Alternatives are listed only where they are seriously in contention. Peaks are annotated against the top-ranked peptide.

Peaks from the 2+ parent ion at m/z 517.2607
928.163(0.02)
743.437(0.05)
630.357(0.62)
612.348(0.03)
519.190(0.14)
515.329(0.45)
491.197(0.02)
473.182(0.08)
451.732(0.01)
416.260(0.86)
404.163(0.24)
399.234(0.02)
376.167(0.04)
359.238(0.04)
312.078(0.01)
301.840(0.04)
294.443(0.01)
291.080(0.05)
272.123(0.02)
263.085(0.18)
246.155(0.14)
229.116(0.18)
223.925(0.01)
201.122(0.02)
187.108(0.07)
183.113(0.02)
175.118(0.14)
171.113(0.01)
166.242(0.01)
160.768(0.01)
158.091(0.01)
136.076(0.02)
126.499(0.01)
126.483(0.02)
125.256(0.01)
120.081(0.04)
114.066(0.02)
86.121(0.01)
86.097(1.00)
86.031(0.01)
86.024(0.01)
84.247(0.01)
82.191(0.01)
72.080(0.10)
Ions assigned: y1 at 175.118 | y2 at 246.155 | y3 at 359.238 | y4 at 416.260 | y5 at 515.329 | y6 at 630.357 | y7 at 743.437 | b2 at 291.080 | b3 at 404.163 | b4 at 519.190 | y1-NH3 at 158.091 | y4-NH3 at 399.234 | y6-H2O at 612.348 | a2 at 263.085 | a3 at 376.167 | a4 at 491.197 | GL internal at 171.113 | LD-CO internal at 201.122 | LD internal at 229.116 | DVG internal at 272.123 | imm. V at 72.080 | imm. L/I at 86.097 | imm. F at 120.081
Candidate: C[Pyro-carbamidomethyl]FLDVGLAR
Confidence: 0.75
Next best: another sequence or form, 0.25
Measured neutral mass: 1032.507 Da

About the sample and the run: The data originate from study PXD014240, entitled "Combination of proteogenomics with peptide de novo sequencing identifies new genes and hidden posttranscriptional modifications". The sample analysed here came from Sordaria macrospora. The sample: strain: R19027 (wild type); genotype: wild type; genome: PRJNA391581; material: mycelium; time: 7 days; medium: BMM liquid medium; method: trypsin digestion, pH 8. Enzyme used for proteolysis: trypsin.